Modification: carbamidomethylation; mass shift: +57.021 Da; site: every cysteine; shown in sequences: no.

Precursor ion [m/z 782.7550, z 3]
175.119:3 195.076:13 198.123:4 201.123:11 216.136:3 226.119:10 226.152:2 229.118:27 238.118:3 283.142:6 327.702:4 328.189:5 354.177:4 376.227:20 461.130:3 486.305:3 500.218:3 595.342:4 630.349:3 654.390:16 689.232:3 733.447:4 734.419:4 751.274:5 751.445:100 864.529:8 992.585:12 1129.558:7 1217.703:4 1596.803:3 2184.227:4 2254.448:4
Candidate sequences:
1) VEVSSKPMSPSPQGALPPAPTLR - 90%
PTMs: none; Formula: C103H172N28O32S; Monoisotopic mass: 2345.2413 Da; Precursor mass error: +0.8 ppm; Share of listed intensity explained: 85%; Bonds covered: 10 of 22; Protein's organism: Cupriavidus metallidurans; Specificity: one end was not made by the enzyme; Order not shown by the fragments: V1-E2, S4-K6, P7-S11, P12-Q13, G14-A15, P18-A19, P20-L22
Interpreted peaks: {"y1": 175.119, "internal PQ-CO": 198.123, "a2": 201.123, "internal SK": 216.136, "internal PQ": 226.119, "b2": 229.118, "internal PQG": 283.142, "y6 2+": 327.702, "b3": 328.189, "internal PQGA": 354.177, "y7 2+": 376.227, "y4": 486.305, "internal PMSPS": 500.218, "b6": 630.349, "y6": 654.390, "y7-NH3": 734.419, "y7": 751.445, "y8": 864.529, "y10": 992.585, "b11": 1129.558, "y12": 1217.703}

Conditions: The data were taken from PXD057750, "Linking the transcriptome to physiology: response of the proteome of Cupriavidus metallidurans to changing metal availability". Species: Cupriavidus metallidurans CH34. Recorded for this sample: medium: Tris-buffered mineral salt medium with sodium gluconate. Digestion protease: trypsin. Note that the data were acquired on Orbitrap Exploris 480 with HCD fragmentation.